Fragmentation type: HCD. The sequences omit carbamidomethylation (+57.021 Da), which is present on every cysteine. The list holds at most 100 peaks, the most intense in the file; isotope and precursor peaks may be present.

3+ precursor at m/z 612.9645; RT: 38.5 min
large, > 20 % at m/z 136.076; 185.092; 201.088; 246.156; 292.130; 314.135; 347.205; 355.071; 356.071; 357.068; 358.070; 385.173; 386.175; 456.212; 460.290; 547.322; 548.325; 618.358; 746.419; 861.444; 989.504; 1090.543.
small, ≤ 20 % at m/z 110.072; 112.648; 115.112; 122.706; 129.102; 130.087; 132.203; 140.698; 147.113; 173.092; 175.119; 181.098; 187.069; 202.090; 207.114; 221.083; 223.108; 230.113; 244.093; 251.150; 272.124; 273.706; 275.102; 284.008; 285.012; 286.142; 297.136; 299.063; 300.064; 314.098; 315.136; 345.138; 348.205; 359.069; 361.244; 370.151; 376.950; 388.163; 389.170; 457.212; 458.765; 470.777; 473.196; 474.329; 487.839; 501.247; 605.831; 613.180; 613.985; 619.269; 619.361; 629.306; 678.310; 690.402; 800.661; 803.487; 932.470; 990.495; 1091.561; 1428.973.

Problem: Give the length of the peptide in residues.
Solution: A total of 18 residues.

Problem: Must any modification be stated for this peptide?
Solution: Yes, it has acetylation on the N-terminus.

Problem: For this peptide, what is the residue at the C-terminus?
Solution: It is arginine (R).

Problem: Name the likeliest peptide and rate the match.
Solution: (ac)-AAEAAYQTGADQASITAR - near certain

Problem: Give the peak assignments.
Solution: 136.076 [imm. Y]; 173.092 [int. TA]; 175.119 [y1]; 185.092 [b2]; 201.088 [int. AE]; 202.090 [int. AE isotope]; 230.113 [int. QT]; 244.093 [int. DQ]; 246.156 [y2]; 272.124 [int. AEA]; 286.142 [a3]; 292.130 [int. YQ]; 314.135 [b3]; 315.136 [b3 isotope]; 345.138 [int. TGAD]; 347.205 [y3]; 348.205 [y3 isotope]; 385.173 [b4]; 386.175 [b4 isotope]; 456.212 [b5]; 457.212 [b5 isotope]; 460.290 [y4]; 547.322 [y5]; 548.325 [y5 isotope]; 618.358 [y6]; 619.269 [b6]; 619.361 [y6 isotope]; 746.419 [y7]; 861.444 [y8]; 989.504 [y10]; 1090.543 [y11]

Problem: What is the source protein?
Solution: Diablo IAP-binding mitochondrial protein (DIABLO, Q9NR28), residues 167 to 184.

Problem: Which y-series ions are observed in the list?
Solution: y1, y2, y3, y4, y5, y6, y7, y8, y10 and y11.

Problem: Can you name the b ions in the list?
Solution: b2, b3, b4, b5 and b6.